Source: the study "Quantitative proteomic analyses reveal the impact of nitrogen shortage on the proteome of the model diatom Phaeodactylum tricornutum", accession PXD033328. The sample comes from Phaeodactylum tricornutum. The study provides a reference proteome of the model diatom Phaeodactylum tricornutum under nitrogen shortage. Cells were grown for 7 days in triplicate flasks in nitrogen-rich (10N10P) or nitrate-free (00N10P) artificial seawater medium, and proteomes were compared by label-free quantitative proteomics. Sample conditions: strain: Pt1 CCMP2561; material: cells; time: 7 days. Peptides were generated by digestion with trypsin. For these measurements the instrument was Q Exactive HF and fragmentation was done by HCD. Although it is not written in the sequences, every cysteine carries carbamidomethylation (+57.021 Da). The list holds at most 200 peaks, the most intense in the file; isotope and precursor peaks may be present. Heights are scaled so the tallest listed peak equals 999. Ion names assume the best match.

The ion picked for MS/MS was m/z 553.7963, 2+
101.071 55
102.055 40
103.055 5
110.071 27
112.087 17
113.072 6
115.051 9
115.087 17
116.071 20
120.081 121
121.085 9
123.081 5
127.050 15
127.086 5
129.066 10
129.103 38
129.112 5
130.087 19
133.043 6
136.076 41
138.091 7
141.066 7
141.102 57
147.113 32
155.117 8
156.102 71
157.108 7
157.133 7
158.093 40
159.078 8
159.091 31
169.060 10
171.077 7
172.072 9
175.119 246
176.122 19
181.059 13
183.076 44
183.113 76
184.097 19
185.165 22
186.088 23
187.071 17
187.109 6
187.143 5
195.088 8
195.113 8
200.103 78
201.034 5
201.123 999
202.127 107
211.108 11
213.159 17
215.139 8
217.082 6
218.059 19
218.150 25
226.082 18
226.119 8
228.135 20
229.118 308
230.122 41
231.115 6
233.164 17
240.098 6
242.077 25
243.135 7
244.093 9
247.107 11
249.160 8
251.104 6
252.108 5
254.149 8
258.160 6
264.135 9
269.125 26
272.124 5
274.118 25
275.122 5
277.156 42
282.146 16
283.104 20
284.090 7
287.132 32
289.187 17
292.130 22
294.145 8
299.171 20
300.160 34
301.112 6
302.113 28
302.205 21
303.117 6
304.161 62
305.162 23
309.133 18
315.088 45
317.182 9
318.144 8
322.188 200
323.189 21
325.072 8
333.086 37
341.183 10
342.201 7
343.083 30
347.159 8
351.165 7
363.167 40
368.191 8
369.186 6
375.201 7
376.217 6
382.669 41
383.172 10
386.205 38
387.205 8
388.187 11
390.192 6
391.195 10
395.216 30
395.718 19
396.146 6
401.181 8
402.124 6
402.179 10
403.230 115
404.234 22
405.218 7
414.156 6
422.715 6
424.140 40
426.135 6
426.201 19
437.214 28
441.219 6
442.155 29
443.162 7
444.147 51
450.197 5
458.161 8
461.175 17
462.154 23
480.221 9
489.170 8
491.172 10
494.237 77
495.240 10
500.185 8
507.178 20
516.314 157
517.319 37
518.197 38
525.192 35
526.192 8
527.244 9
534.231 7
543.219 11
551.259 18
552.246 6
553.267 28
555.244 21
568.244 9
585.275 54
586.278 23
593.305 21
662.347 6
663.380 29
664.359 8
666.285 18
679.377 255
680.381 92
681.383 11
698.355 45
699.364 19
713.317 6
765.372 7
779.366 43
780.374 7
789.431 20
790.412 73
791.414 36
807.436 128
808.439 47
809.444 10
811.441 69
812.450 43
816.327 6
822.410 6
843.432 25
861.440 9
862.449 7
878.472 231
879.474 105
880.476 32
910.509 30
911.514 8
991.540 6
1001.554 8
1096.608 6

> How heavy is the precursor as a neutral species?
The calculation (m/z − 1.00728) × 2 returns 1105.578 Da.

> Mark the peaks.
| m/z | ion |
|---|---|
| 101.071 | immonium Q |
| 102.055 | immonium E |
| 112.087 | immonium R-NH3 |
| 129.112 | immonium R |
| 136.076 | immonium Y |
| 157.108 | y1-H2O |
| 158.093 | y1-NH3 |
| 175.119 | y1 |
| 176.122 | y1 M+1 |
| 185.165 | int LV-CO |
| 200.103 | int AQ |
| 201.123 | a2 |
| 202.127 | a2 M+1 |
| 211.108 | b2-H2O |
| 213.159 | int LV |
| 229.118 | b2 |
| 230.122 | b2 M+1 |
| 249.160 | int YL-CO |
| 264.135 | int QY-CO |
| 277.156 | int YL |
| 282.146 | b3-H2O |
| 287.132 | y2-NH3 |
| 292.130 | int QY |
| 304.161 | y2 |
| 305.162 | y2 M+1 |
| 342.201 | int LVE |
| 363.167 | int AQY |
| 386.205 | y3-NH3 |
| 387.205 | y3-NH3 M+1 |
| 395.216 | y6-H2O 2+ |
| 395.718 | y6-H2O 2+ M+1 |
| 403.230 | y3 |
| 404.234 | y3 M+1 |
| 516.314 | y4 |
| 517.319 | y4 M+1 |
| 662.347 | y5-NH3 |
| 679.377 | y5 |
| 680.381 | y5 M+1 |
| 681.383 | y5 M+2 |
| 789.431 | y6-H2O |
| 790.412 | y6-NH3 |
| 791.414 | y6-NH3 M+1 |
| 807.436 | y6 |
| 808.439 | y6 M+1 |
| 809.444 | y6 M+2 |
| 861.440 | y7-NH3 |
| 862.449 | y7-NH3 M+1 |
| 878.472 | y7 |
| 879.474 | y7 M+1 |
| 880.476 | y7 M+2 |

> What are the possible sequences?
DLAQYLVER
Chance of being right: 99%
Probably mixed in: LGEHNIDVLEGNEQFINAAK (4+, m/z 553.53): y1 147.113, y2 218.150, y3 289.187, b4 437.214, b5 551.259, y6 663.380, b7 779.366